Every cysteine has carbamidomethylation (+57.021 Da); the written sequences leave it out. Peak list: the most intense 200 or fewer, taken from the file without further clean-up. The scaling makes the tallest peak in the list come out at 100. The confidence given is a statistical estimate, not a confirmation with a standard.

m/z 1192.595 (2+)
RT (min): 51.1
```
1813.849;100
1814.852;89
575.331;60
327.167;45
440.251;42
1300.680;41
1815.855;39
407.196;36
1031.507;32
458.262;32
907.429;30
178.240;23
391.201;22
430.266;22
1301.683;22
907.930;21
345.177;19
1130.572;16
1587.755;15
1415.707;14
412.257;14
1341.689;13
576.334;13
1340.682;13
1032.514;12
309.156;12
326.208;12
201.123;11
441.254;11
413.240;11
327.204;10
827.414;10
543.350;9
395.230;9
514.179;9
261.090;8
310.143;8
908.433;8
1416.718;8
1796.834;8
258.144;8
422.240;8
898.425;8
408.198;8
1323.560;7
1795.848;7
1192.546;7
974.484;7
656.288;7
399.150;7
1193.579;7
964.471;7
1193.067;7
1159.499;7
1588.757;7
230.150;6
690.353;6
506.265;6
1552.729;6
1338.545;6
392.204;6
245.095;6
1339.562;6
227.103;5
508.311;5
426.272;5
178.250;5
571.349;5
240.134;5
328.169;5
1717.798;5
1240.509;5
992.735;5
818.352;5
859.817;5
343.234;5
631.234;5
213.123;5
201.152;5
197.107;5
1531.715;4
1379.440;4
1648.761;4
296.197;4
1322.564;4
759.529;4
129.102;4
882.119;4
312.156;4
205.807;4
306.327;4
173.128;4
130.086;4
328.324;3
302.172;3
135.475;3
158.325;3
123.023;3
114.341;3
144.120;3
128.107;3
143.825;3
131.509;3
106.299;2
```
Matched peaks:
m/z 575.331: y5
m/z 690.353: y6
m/z 827.414: y7
m/z 974.484: y8
m/z 1031.507: y9
m/z 1130.572: y10
m/z 1300.680: y12
m/z 1415.707: y13
m/z 1587.755: y15
m/z 1813.849: y17
m/z 907.429: y17++
m/z 258.144: b3
m/z 345.177: b4
m/z 458.262: b5
m/z 571.349: b6
m/z 1795.848: y17-H2O
m/z 898.425: y17-H2O++
m/z 240.134: b3-H2O
m/z 327.167: b4-H2O
m/z 440.251: b5-H2O
m/z 230.150: a3
m/z 430.266: a5
m/z 543.350: a6
m/z 173.128: internal-LS-CO
m/z 201.123: internal-LS
m/z 227.103: internal-PE
m/z 327.204: internal-GLVG
m/z 399.150: internal-PEGD
m/z 514.179: internal-PEGDD
m/z 328.169: b4-H2O iso1
m/z 441.254: b5-H2O iso1
m/z 576.334: y5 iso1
m/z 907.930: y17++ iso1
m/z 908.433: y17++ iso2
m/z 1032.514: y9 iso1
m/z 1301.683: y12 iso1
m/z 1416.718: y13 iso1
m/z 1588.757: y15 iso1
m/z 1814.852: y17 iso1
m/z 1815.855: y17 iso2
Candidate: SGLSLIPEGDDGLVGFHDGVRPF
Confidence: confident
Competing matches: none
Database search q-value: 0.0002; Observed mass: 2383.175 Da; Specificity: one end was not made by the enzyme; Residues the ladder does not order: S1-L3, P7-E8, G9-D10, G12-L13, G19-F23

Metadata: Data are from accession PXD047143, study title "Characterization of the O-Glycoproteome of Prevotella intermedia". The sample was prepared from Prevotella intermedia ATCC 25611 = DSM 20706. Sample details: strain: ATCC 25611. enzyme=trypsin. These are HCD spectra acquired on Orbitrap Fusion Lumos.